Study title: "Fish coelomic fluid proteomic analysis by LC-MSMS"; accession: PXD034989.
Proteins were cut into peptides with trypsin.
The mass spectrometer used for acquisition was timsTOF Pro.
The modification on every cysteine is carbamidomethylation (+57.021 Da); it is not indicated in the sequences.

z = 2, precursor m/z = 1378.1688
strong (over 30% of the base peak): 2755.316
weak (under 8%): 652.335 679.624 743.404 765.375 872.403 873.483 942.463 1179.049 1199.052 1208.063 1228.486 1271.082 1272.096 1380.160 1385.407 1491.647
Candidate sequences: {"VLEGPSSSDPPCLSYLYFSAVDPVR": 0.60}
Neutral mass: 2754.323 Da
Identified fragments:
- b7-H2O, 652.335
- y7, 743.404
- b9, 872.403
- y16++, 942.463
- y21++, 1179.049
- y22-NH3++, 1199.052
- y23++, 1272.096
- precursor, 2755.316